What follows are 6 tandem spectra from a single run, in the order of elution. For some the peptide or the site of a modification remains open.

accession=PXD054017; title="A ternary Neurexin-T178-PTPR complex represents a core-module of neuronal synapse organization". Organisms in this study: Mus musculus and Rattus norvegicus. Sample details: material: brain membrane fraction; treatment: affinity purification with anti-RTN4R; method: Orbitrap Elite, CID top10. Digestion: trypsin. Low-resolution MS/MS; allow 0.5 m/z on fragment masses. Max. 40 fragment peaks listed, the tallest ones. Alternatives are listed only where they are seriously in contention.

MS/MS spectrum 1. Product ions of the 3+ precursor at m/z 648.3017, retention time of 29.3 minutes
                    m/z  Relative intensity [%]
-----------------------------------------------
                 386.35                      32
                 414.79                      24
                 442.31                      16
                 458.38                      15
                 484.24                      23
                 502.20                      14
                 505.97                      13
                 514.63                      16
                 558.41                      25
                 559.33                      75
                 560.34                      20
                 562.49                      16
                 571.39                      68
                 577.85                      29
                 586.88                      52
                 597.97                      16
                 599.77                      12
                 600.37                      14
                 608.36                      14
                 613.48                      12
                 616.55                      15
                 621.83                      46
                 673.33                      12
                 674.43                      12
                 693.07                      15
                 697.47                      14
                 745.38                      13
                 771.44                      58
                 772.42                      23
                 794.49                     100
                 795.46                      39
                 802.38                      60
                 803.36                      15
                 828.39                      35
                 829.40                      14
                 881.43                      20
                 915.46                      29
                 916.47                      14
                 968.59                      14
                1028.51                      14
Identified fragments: 559.33 y5, 674.43 y6 +D, 771.44 y7 +P, 386.35 y7^2, 828.39 y8 +G, 414.79 y8^2, 915.46 y9 +S, 458.38 y9^2, 571.39 y11^2 +PE, 442.31 b3 +[Carbamidomethyl]-LRD, 673.33 b5 +AC[Carbamidomethyl], 802.38 b6 +E, 1028.51 b8 +PE, 558.41 b9^2 +S, 586.88 b10^2 +G, 693.07 b12^2 +PD, 881.43 b7-H2O, 505.97 b8-H2O^2, 577.85 b10-H2O^2, 560.34 y5 13C, 772.42 y7 13C, 803.36 b6 13C, 829.40 y8 13C, 916.47 y9 13C
Assignment: [Carbamidomethyl]-LRDAC[Carbamidomethyl]EPESGPDPSTVR, 30% / LRD[Carbamidomethyl]AC[Carbamidomethyl]EPESGPDPSTVR, 20% / LRDAC[Carbamidomethyl]E[Carbamidomethyl]PESGPDPSTVR, 10% / LRDAC[Carbamidomethyl]EPE[Carbamidomethyl]SGPDPSTVR, 10%
Localization is not certain.

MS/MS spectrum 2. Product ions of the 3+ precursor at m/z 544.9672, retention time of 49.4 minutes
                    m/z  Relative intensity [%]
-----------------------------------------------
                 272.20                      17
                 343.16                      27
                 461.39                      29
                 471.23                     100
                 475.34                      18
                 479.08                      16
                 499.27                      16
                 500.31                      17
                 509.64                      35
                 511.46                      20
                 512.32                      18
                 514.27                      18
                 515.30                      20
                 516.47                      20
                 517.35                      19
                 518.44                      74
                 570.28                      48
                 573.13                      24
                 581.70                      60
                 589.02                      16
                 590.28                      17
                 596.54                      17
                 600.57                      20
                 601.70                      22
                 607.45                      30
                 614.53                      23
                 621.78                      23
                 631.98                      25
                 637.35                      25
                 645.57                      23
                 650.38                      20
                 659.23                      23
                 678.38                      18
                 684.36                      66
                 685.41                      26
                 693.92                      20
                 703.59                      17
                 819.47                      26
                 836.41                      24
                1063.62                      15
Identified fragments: 272.20 y2 +PR, 343.16 y3 +A, 471.23 y4 +Q, 570.28 y5 +V, 684.36 y6 +N, 693.92 y11^2, 650.38 b5, 836.41 b6 +E[Carbamidomethyl], 475.34 b7^2 +L, 1063.62 b8 +N, 581.70 b9^2 +V, 685.41 y6 13C
Assignment: FVKFQE[Carbamidomethyl]LNVQAPR, 55% / FVK[Carbamidomethyl]FQELNVQAPR, 15%
Localization is not certain.

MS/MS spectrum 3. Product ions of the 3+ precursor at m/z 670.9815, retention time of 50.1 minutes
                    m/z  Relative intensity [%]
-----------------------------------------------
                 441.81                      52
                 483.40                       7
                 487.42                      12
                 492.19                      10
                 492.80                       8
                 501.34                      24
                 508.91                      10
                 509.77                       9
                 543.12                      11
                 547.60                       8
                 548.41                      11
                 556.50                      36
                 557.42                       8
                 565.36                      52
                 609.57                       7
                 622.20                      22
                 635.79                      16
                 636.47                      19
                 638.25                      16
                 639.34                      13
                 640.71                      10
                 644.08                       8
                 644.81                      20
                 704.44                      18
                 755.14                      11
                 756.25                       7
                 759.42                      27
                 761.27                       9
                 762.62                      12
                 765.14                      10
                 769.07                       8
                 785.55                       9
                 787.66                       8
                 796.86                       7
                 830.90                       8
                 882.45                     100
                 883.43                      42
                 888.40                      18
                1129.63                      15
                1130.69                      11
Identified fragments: 622.20 y5, 785.55 y6 +Y, 882.45 y7 +P, 441.81 y7^2, 888.40 b7, 501.34 b8^2 +L, 1129.63 b9 +Q, 565.36 b9^2, 769.07 b12^2 +PYF, 556.50 b9-H2O^2, 883.43 y7 13C, 1130.69 b9 13C
Assignment: SDYH[Carbamidomethyl]VTQLQPYFENGR, 20% / [Carbamidomethyl]-SDYHVTQLQPYFENGR, 10% / SD[Carbamidomethyl]YHVTQLQPYFENGR, 5%
Localization is not certain.

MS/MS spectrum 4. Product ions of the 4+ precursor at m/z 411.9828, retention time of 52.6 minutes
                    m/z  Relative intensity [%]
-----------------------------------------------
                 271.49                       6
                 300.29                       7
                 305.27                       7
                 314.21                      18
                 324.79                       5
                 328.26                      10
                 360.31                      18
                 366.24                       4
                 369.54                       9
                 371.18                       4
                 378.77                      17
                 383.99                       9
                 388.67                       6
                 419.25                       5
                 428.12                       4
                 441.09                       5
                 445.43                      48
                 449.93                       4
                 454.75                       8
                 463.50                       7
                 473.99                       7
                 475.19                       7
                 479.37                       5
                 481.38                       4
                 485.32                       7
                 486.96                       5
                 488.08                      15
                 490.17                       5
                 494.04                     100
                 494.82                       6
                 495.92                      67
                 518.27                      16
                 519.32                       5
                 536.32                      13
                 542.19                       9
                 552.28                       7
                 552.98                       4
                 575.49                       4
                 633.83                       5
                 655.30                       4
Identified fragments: 360.31 y6^2, 445.43 y8^2 +VA, 495.92 y9^2 +T, 633.83 y11^2 +YL, 494.04 y13^3 +GR, 542.19 b4, 655.30 b5 +L, 328.26 b5^2, 378.77 b6^2 +T, 518.27 y4-NH3, 519.32 y4-NH3 13C
Assignment: [Formyl]-HGRYLTVAAIFRGR, 75%

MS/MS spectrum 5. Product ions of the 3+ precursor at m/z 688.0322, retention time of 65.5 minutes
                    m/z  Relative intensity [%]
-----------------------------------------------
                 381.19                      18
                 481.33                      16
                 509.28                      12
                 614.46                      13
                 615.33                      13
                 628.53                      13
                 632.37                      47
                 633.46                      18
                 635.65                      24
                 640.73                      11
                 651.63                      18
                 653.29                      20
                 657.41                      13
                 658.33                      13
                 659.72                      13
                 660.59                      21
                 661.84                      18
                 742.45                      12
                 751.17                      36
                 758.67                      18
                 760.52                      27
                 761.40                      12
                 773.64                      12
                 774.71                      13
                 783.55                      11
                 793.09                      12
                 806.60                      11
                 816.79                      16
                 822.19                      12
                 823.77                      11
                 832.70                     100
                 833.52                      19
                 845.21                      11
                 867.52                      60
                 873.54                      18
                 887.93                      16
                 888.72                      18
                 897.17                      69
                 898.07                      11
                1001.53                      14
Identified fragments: 632.37 y5, 760.52 y6 +K, 873.54 y7 +L, 1001.53 y8 +Q, 751.17 y13^2, 832.70 y14^2 +Y, 897.17 y15^2 +E, 887.93 b15^2 or y15-H2O^2, 633.46 y5 13C, 761.40 y6 13C
Assignment: [Formyl]-LKEYEAAVEQLKSEQIR, 80% / LK[Formyl]EYEAAVEQLKSEQIR, 5%
Localization is not certain.

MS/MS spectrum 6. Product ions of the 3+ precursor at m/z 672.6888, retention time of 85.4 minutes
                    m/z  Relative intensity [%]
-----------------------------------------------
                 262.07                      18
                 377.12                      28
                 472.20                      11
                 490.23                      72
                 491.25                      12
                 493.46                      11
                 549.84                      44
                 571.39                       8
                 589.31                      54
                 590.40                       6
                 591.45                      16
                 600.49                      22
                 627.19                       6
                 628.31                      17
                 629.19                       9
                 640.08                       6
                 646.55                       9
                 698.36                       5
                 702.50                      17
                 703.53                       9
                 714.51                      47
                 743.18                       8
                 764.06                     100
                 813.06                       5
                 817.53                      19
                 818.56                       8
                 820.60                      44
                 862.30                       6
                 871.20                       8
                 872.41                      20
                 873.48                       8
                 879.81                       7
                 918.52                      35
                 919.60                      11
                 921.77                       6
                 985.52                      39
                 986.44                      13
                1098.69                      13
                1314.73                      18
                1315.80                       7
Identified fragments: 262.07 y2 +SR, 377.12 y3 +D, 490.23 y4 +I, 589.31 y5 +V, 702.50 y6 +L, 817.53 y7 +D, 918.52 y8 +T, 879.81 y15^2, 628.31 b5, 872.41 b7 +DE, 985.52 b8 +L, 493.46 b8^2, 1098.69 b9 +I, 549.84 b9^2, 600.49 b10^2 +T, 1314.73 b11 +D, 714.51 b12^2 +L, 764.06 b13^2 +V, 820.60 b14^2 +I, 921.77 b16^2 +DS, 472.20 y4-H2O, 571.39 y5-H2O, 871.20 y15-H2O^2, 591.45 b10-H2O^2, 491.25 y4 13C, 590.40 y5 13C, 629.19 b5 13C, 703.53 y6 13C, 818.56 y7 13C, 873.48 b7 13C, 919.60 y8 13C, 986.44 b8 13C, 1315.80 b11 13C
Assignment: [Carbamidomethyl]-SLEQLDELITDLVIDSR, 50% / SLE[Carbamidomethyl]QLDELITDLVIDSR, 15%
Localization is not certain.